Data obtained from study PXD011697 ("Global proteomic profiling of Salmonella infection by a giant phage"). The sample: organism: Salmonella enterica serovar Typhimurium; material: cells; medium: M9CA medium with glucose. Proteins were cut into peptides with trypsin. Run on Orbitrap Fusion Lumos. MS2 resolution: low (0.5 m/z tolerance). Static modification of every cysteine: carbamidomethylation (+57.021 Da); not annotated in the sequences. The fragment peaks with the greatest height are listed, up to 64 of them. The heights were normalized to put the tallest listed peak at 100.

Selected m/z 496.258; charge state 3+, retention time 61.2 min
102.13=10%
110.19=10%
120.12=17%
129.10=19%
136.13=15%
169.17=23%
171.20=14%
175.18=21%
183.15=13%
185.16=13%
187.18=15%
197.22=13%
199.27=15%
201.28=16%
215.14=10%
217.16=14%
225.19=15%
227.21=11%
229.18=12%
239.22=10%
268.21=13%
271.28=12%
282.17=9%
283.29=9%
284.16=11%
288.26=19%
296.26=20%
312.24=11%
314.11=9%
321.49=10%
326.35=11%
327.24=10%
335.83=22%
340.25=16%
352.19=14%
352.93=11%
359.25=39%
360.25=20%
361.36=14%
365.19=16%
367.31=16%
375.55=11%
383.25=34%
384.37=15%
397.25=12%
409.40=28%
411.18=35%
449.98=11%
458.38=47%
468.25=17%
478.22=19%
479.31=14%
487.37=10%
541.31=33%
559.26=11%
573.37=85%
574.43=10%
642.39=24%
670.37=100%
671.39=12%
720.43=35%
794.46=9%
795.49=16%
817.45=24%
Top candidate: [+42.0106]-VRENEPFDVALR
Reliability: toss-up
Explained peaks:
120.12  imm(F)
175.18  y1
271.28  b4(2+) or y2-NH3
288.26  y2
335.83  b5(2+)
359.25  y3
409.40  y7(2+)
458.38  y4
541.31  b4
573.37  y5
574.43  y5 M+1
642.39  a5
670.37  b5
671.39  b5 M+1
720.43  y6
817.45  y7